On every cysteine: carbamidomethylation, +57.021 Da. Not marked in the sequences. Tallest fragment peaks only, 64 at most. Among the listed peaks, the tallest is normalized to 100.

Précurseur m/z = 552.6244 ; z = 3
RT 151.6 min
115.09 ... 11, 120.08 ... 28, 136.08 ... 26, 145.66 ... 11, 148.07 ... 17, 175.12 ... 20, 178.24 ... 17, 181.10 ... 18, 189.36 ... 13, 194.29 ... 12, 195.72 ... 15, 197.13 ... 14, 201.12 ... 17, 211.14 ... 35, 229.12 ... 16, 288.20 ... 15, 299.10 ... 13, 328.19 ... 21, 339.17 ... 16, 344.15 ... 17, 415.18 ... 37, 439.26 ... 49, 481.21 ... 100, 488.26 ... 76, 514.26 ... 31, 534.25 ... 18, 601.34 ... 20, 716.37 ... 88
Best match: DDLAVVDLVDIAQNR, 0.99
Formula: C70H118N20O26 | Precursor mass error: -0.7 ppm | Bonds covered: 7 of 14 | Protein's organism: Caenorhabditis elegans | Measured neutral mass: 1654.851 Da | Residues the ladder does not order: D1-L3, V6-V9, A12-N14
Identified fragments:
115.09 ... 11 = ?, 120.08 ... 28 = ?, 136.08 ... 26 = ?, 145.66 ... 11 = ?, 148.07 ... 17 = ?, 175.12 ... 20 = y1, 178.24 ... 17 = ?, 181.10 ... 18 = ?, 189.36 ... 13 = ?, 194.29 ... 12 = ?, 195.72 ... 15 = ?, 197.13 ... 14 = ?, 201.12 ... 17 = ?, 211.14 ... 35 = ?, 229.12 ... 16 = ?, 288.20 ... 15 = ?, 299.10 ... 13 = ?, 328.19 ... 21 = VDL internal, 339.17 ... 16 = ?, 344.15 ... 17 = b3, 415.18 ... 37 = b4, 439.26 ... 49 = ?, 481.21 ... 100 = ?, 488.26 ... 76 = y4, 514.26 ... 31 = b5, 534.25 ... 18 = ?, 601.34 ... 20 = y5, 716.37 ... 88 = y6

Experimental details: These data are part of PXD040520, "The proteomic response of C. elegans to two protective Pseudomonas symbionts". This sample is of Caenorhabditis elegans origin. Sample details: material: whole body; genotype: wild type; treatment: Escherichia coli OP50 (control); time: 12 h post L4 (young adult); medium: peptone-free medium plates. Proteolysis was carried out with trypsin. The fragmentation method was HCD, and the measurements were made on Orbitrap Fusion Lumos.